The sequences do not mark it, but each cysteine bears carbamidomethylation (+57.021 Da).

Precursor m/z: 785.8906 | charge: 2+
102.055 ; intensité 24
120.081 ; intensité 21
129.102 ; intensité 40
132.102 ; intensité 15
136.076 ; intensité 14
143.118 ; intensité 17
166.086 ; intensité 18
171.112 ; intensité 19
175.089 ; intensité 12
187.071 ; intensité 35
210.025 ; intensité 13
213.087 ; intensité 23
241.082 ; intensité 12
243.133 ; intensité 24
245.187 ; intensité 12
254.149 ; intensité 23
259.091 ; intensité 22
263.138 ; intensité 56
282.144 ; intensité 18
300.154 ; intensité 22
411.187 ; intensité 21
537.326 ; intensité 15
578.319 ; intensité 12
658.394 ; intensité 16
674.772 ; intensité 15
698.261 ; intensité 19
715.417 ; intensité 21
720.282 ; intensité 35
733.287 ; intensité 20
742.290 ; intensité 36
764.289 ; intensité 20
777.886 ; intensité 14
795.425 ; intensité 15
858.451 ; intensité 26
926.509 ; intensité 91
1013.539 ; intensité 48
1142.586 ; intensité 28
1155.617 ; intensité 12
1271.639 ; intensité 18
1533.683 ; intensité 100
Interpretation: EGLEESPNGPKMGLL
Confidence in the match: confident
Calculated mass: 1569.7709 Da
Precursor error: -2.7 ppm
Cleavages seen: 9 of 14
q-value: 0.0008
Source protein: Melanoma-associated antigen E1 (MAGEE1, Q9HCI5)
Position in protein: 570-584
Protein's organism: Homo sapiens
Measured neutral mass: 1569.767 Da
Assignments: 132.102 (y1), 245.187 (y2), 658.394 (y6), 715.417 (y7), 926.509 (y9), 1013.539 (y10), 1142.586 (y11), 1271.639 (y12), 187.071 (b2), 300.154 (b3), 282.144 (b3-H2O), 411.187 (b4-H2O), 102.055 (a1)

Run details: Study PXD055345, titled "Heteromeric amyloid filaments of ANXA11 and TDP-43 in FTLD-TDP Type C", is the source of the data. Species: Homo sapiens. Sample details: material: prefrontal cortex, sarkosyl-insoluble filament extract; clinical group: FTLD-TDP type C; extract: sarkosyl-insoluble, chymotrypsin digest; fraction: 2. The protease here was chymotrypsin. The fragmentation method was HCD, and the measurements were made on Q Exactive Plus.